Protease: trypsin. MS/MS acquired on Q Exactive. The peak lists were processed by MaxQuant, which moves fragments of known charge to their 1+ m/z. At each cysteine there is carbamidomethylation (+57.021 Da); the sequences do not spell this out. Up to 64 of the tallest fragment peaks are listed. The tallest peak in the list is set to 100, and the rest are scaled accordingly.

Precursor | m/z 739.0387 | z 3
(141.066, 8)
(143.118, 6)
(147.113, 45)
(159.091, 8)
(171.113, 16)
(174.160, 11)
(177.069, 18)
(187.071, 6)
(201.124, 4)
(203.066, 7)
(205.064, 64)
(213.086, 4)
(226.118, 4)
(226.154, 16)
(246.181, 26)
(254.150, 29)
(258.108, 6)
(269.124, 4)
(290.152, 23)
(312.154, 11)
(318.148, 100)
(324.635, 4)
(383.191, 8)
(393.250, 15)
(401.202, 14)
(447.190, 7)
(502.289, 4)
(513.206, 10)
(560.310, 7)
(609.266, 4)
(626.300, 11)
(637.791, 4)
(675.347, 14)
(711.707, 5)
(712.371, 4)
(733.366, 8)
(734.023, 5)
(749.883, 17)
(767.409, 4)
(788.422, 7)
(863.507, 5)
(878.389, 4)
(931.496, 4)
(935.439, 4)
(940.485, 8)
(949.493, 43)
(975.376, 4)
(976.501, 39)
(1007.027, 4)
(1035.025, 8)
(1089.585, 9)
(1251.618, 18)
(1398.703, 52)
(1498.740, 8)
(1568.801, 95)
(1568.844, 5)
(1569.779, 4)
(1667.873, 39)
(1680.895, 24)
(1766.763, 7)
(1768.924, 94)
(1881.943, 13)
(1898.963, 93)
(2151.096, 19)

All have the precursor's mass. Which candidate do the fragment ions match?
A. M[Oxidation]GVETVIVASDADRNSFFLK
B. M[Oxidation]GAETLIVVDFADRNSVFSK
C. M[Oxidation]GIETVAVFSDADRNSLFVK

Answer: C
Compare the matched b and y ions: 2 for A, 2 for B and 13 for C.

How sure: 99%
Peak labels: 147.113 (y1 +K), 246.181 (y2 +V), 393.250 (y3 +F), 863.507 (y7), 1251.618 (y11), 1398.703 (y12 +F), 1568.801 (y14 +AV), 1667.873 (y15 +V), 1768.924 (y16 +T), 949.493 (y17 2+ +E), 205.064 (b2 +M[Oxidation]G), 318.148 (b3 +I), 447.190 (b4 +E), 940.485 (y17-H2O 2+), 141.066 (b2-CH4SO), 254.150 (b3-CH4SO), 383.191 (b4-CH4SO), 177.069 (a2), 290.152 (a3), 733.366 (p-NH3 3+), 143.118 (int GI-CO), 171.113 (int GI), 187.071 (int DA), 201.124 (int TV), 203.066 (int SD), 401.202 (int GIET)